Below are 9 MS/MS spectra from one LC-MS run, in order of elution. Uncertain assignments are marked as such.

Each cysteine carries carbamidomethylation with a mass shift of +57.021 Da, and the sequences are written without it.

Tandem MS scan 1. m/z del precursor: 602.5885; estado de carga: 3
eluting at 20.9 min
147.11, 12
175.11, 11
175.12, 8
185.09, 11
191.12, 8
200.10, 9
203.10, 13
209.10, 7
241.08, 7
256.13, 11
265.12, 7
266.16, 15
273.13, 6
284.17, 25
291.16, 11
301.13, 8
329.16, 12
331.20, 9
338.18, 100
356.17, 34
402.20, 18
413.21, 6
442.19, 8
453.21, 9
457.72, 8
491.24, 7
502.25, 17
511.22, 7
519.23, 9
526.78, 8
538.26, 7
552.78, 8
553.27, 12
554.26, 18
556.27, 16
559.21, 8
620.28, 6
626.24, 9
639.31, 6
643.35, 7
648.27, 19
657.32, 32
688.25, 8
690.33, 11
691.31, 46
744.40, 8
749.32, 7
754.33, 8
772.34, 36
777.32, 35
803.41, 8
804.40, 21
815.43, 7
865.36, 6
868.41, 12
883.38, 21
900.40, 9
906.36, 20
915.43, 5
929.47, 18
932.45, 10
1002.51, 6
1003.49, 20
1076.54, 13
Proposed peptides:
#1 FAHYEEEQDTE[Methyl]EHK - 0.85
#2 FAHYEEEQDTEE[Methyl]HK - 0.05
Too few site-determining ions to place the modification firmly.
Precursor mass error: -5.7 ppm | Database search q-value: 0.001 | Taxon: Flavobacterium johnsoniae | Neutral mass: 1804.744 Da
Marked peaks for the leading candidate:
147.11  y1
191.12  a2
266.16  y2-H2O
284.17  y2
329.16  y5 2+
356.17  b3
413.21  y3
442.19  y7-NH3 2+
491.24  a4
511.22  internal TE[Methyl]EH
519.23  b4
538.26  y4-H2O
556.27  y4
559.21  internal HYEE
620.28  a5
639.31  y5-H2O
648.27  b5
657.32  y5
749.32  a6
754.33  y6-H2O
772.34  y6
777.32  b6
883.38  y7-NH3
900.40  y7
906.36  b7

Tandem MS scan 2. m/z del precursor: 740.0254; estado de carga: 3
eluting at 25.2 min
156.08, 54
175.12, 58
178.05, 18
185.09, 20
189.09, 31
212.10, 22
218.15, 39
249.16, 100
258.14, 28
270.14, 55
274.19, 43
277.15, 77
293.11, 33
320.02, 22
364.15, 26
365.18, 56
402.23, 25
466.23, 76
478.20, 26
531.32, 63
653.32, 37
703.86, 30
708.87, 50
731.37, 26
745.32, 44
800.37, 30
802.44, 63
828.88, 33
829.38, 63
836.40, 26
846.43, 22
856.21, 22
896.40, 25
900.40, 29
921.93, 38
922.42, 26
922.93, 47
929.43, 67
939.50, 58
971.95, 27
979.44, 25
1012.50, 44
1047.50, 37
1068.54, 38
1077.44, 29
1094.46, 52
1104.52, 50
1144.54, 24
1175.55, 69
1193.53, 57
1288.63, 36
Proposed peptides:
#1 IYVSVGSGSN[Deamidated]NAEHGVDKEVR - 0.55
#2 IYVSVGSGSNN[Deamidated]AEHGVDKEVR - 0.40
Too few site-determining ions to place the modification firmly.
Taxon: Flavobacterium johnsoniae | Neutral mass: 2217.054 Da
Marked peaks for the leading candidate:
175.12  y1
249.16  a2
274.19  y2
277.15  b2
531.32  y4
800.37  y15 2+
802.44  y7
828.88  y16 2+
829.38  y16 2+ M+1
921.93  y18 2+
939.50  y8
1068.54  y9

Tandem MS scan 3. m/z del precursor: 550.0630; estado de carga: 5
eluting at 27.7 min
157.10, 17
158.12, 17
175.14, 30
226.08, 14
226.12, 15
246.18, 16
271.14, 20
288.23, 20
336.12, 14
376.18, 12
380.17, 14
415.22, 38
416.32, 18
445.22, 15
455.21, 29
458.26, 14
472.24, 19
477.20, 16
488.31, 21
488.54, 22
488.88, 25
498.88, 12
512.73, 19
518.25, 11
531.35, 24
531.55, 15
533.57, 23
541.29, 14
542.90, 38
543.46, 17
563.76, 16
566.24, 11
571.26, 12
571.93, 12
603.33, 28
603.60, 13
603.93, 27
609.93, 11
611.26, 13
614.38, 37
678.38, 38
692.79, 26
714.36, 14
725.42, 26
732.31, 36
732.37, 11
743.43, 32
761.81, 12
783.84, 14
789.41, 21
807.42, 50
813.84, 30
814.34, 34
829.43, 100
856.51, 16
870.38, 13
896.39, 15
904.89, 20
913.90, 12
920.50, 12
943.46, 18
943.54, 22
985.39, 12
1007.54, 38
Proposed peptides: unidentified
Neutral mass: 2745.279 Da

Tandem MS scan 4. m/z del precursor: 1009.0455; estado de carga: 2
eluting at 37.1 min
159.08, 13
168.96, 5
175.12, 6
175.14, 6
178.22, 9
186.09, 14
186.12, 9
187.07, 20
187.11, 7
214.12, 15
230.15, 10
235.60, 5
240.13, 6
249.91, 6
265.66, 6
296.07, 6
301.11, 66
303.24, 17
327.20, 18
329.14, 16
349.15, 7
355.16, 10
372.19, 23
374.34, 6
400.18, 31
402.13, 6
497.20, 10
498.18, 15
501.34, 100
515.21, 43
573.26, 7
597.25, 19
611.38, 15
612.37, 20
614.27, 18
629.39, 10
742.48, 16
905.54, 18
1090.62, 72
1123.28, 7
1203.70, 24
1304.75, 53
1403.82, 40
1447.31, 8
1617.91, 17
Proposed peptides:
#1 DANVDVVTIGQYLQPTK[Dimethyl]K - 0.50
#2 DANVDVVTIGQYLQPTKK[Dimethyl] - 0.35
Too few site-determining ions to place the modification firmly.
Taxon: Flavobacterium johnsoniae | Neutral mass: 2016.076 Da
Marked peaks for the leading candidate:
159.08  a2
186.09  internal AN
186.12  internal NV-CO
187.07  b2
214.12  internal NV
301.11  b3
303.24  y2
329.14  internal NVD
349.15  internal GQY
372.19  a4
400.18  b4
497.20  b5-H2O
498.18  b5-NH3
501.34  y4
515.21  b5
597.25  b6-NH3
611.38  y5-H2O
612.37  y5-NH3
614.27  b6
629.39  y5
742.48  y6
905.54  y7
1090.62  y9
1203.70  y10
1304.75  y11
1403.82  y12
1617.91  y14

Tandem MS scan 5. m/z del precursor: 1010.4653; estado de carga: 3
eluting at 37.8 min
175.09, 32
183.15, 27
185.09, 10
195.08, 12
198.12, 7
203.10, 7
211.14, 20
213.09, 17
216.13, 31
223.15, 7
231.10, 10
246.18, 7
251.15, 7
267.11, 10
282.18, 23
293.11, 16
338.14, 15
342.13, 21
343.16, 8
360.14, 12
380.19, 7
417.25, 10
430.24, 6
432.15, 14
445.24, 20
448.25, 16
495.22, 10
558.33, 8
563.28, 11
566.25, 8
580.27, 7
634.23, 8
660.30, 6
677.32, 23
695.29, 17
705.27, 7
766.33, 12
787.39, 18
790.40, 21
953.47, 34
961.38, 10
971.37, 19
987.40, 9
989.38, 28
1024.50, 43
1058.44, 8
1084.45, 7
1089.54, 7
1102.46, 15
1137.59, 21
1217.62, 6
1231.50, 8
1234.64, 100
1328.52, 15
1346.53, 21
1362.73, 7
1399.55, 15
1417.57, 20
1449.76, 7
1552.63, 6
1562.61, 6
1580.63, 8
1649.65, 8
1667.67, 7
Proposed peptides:
#1 ETEYEAEHIEDAYSKPLAYINDW[Oxidation]VK - 0.90
Precursor mass error: -7.8 ppm | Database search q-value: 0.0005 | Taxon: Flavobacterium johnsoniae | Neutral mass: 3028.374 Da
Marked peaks:
183.15  internal PL-CO
198.12  internal SK-H2O
203.10  a2
211.14  internal PL
213.09  b2-H2O
216.13  internal SK
223.15  internal HI-CO
231.10  b2
246.18  y2
251.15  internal HI
267.11  internal EH
282.18  internal PLA
293.11  internal EY
338.14  internal AEH
342.13  b3-H2O
343.16  internal IND
360.14  b3
380.19  internal EHI
430.24  y3-H2O
432.15  internal NDW[Oxidation]
445.24  internal PLAY
448.25  y3
495.22  internal HIED
558.33  internal PLAYI
563.28  y4
634.23  b5-H2O
660.30  y5-NH3
677.32  y5
705.27  b6-H2O
790.40  y6
953.47  y7
961.38  a8
971.37  b8-H2O
989.38  b8
1024.50  y8
1084.45  b9-H2O
1089.54  y18 2+
1102.46  b9
1137.59  y9
1217.62  y10-NH3
1231.50  b10
1234.64  y10
1328.52  b11-H2O
1346.53  b11
1362.73  y11
1399.55  b12-H2O
1417.57  b12
1449.76  y12
1552.63  a13
1562.61  b13-H2O
1580.63  b13
1649.65  b14-H2O
1667.67  b14

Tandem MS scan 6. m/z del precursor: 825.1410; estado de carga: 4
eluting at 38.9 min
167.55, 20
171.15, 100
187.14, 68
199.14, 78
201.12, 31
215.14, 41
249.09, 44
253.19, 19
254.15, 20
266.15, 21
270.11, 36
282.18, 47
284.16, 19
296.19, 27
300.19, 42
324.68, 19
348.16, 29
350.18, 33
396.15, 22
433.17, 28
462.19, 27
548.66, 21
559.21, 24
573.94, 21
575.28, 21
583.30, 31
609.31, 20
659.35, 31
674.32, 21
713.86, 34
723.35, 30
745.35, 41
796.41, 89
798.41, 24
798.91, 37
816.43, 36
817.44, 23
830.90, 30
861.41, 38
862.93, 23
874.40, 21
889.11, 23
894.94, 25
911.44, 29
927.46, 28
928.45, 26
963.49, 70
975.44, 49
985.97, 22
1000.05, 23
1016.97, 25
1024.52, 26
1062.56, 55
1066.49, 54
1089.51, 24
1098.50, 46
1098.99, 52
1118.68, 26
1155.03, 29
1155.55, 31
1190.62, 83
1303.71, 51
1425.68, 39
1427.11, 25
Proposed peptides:
#1 VVTLSGPDGYIYDEEGISGEKIDHMLEM[Oxidation]R[Dimethyl] - 0.35
#2 VVTLSGPDGYIYDEEGISGEKIDHM[Oxidation]LEMR[Dimethyl] - 0.05
#3 something else - 0.60
Too few site-determining ions to place the modification firmly.
Neutral mass: 3296.535 Da
Marked peaks for the leading candidate:
171.15  a2
199.14  b2
270.11  internal GPD
282.18  b3-H2O
300.19  b3
350.18  y2
433.17  internal PDGY
462.19  y3-NH3
575.28  y4-NH3
659.35  y5-CH4SO
723.35  y5
745.35  y12 2+
796.41  y6-CH4SO
862.93  y15-CH4SO 2+
894.94  y15 2+
911.44  y7-CH4SO
975.44  y7
1016.97  y17 2+
1024.52  y8-CH4SO
1066.49  y18-CH4SO 2+
1089.51  y18-H2O 2+
1098.50  y18 2+
1155.03  y19 2+

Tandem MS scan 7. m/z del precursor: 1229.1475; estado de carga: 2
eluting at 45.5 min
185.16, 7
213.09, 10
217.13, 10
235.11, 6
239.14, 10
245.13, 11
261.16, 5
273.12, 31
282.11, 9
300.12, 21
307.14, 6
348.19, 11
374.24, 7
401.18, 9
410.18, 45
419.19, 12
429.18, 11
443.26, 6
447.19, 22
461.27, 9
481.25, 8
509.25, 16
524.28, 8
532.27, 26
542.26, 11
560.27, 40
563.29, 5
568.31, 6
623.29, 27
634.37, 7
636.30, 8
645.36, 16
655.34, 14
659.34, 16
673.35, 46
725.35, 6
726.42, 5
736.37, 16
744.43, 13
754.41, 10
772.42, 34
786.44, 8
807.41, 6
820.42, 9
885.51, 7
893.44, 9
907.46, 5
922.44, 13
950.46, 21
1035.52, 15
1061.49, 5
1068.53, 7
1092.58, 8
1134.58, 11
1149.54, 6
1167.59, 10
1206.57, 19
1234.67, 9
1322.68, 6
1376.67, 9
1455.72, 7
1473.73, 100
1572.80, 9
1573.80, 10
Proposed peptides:
#1 IVPDSFLLVPGIGAQGGSLSE[Methyl]VCK - 0.40
#2 something else - 0.60
Neutral mass: 2456.280 Da
Marked peaks:
185.16  a2
282.11  internal PDS-H2O
300.12  internal PDS
307.14  y2
348.19  internal SFL
374.24  internal FLL
447.19  internal PDSF
461.27  internal SFLL
524.28  internal PGIGAQ
560.27  internal PDSFL
636.30  y5
659.34  b6
673.35  internal PDSFLL
744.43  a7
754.41  b7-H2O
772.42  b7
885.51  b8
893.44  y8
950.46  y9
1061.49  y10-NH3
1206.57  y12
1376.67  y14
1455.72  y15-H2O
1473.73  y15
1572.80  y16
1573.80  y16 M+1

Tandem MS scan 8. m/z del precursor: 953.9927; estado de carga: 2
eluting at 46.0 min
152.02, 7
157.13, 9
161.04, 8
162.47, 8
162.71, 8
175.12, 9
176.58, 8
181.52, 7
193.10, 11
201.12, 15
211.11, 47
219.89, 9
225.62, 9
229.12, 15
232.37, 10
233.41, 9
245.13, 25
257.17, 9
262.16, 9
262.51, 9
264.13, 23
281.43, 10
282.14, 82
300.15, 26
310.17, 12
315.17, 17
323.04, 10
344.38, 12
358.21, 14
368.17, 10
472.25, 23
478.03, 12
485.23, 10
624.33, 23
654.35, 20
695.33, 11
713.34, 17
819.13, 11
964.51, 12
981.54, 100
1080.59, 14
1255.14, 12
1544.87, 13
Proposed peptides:
#1 [Acetyl]-VSAIDNANVPFINSLYK - 0.40
#2 something else - 0.60
Neutral mass: 1905.971 Da
Marked peaks:
201.12  a2
211.11  b2-H2O
229.12  b2
245.13  internal PF
282.14  b3-H2O
300.15  b3
310.17  y2
315.17  internal INS
358.21  internal PFI
472.25  internal PFIN
624.33  y5
695.33  b7-H2O
713.34  b7
964.51  y8-NH3
981.54  y8
1080.59  y9

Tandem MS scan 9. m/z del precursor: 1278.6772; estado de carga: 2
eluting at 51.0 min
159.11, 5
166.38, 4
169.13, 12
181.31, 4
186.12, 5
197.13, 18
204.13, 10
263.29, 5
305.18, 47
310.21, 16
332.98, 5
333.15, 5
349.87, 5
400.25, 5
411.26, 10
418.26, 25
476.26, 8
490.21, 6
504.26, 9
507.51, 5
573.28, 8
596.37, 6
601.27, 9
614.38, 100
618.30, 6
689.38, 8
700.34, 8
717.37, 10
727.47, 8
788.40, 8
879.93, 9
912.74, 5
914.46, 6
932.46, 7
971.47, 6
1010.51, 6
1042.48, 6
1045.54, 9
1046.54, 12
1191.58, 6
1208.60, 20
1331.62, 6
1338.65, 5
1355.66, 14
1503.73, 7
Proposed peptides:
#1 [Delta:H(2)C(2)]-KYWNVAGSLYFFGQAAIPVITGK - 0.65
#2 something else - 0.35
Neutral mass: 2555.340 Da
Marked peaks:
169.13  internal PV-CO
186.12  y2-H2O
197.13  internal PV
204.13  y2
305.18  y3
310.21  internal IPV
333.15  internal FGQ
400.25  y4-H2O
411.26  internal PVIT
418.26  y4
476.26  a3
504.26  b3
596.37  y6-H2O
601.27  b4-NH3
614.38  y6
618.30  b4
689.38  a5
700.34  b5-NH3
717.37  b5
727.47  y7
788.40  b6
879.93  b15 2+
932.46  b8
1045.54  b9
1191.58  b10-NH3
1208.60  b10
1338.65  b11-NH3
1355.66  b11

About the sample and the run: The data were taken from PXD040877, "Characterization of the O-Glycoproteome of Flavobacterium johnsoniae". Material from Flavobacterium johnsoniae UW101 was analysed. Digestion protease: trypsin. Note that the instrument was Orbitrap Fusion Lumos.